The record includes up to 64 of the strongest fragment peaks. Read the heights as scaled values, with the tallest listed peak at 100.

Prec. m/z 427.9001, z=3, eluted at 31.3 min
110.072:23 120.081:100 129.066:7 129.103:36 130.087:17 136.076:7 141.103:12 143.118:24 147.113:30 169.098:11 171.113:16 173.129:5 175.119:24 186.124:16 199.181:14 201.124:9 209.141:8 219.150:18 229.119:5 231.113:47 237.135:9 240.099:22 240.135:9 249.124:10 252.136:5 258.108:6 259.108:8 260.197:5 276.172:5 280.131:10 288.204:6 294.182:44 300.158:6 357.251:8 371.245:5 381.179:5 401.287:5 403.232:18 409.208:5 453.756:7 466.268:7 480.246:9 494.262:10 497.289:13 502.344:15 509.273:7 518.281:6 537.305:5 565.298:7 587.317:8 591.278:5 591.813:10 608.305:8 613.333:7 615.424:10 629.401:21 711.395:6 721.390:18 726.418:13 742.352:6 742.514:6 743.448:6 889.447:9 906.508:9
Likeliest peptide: VFEK(+57.02)LQADFK
Confidence in the match: good, 85%
Modifications: carbamidomethylation on K4
Calculated monoisotopic mass: 1280.6765 Da
Mass error: +1.5 ppm
Share of listed intensity explained: 39%
Cleavages seen: 9 of 9
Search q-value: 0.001
Taxon: Homo sapiens
Explained peaks:
110.072 23 ?
120.081 100 imm. F
129.066 7 ?
129.103 36 y1-18
130.087 17 y1-17
136.076 7 ?
141.103 12 ?
143.118 24 ?
147.113 30 y1
169.098 11 ?
171.113 16 ?
173.129 5 ?
175.119 24 ?
186.124 16 ?
199.181 14 ?
201.124 9 ?
209.141 8 ?
219.150 18 a2
229.119 5 ?
231.113 47 ?
237.135 9 ?
240.099 22 ?
240.135 9 ?
249.124 10 ?
252.136 5 ?
258.108 6 ?
259.108 8 ?
260.197 5 ?
276.172 5 y2-18
280.131 10 ?
288.204 6 ?
294.182 44 y2
300.158 6 ?
357.251 8 ?
371.245 5 ?
381.179 5 ?
401.287 5 ?
403.232 18 ?
409.208 5 y3
453.756 7 y7(2+)
466.268 7 ?
480.246 9 y4
494.262 10 ?
497.289 13 ?
502.344 15 ?
509.273 7 y8-18(2+)
518.281 6 y8(2+)
537.305 5 ?
565.298 7 ?
587.317 8 ?
591.278 5 y5-17
591.813 10 y9(2+)
608.305 8 y5
613.333 7 ?
615.424 10 ?
629.401 21 ?
711.395 6 ?
721.390 18 y6
726.418 13 ?
742.352 6 ?
742.514 6 ?
743.448 6 ?
889.447 9 ?
906.508 9 y7

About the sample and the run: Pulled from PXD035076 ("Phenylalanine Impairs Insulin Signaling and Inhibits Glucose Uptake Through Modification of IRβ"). The biological source of the sample is Homo sapiens. enzyme=trypsin. Instrument = Orbitrap Fusion Lumos; fragmentation = HCD.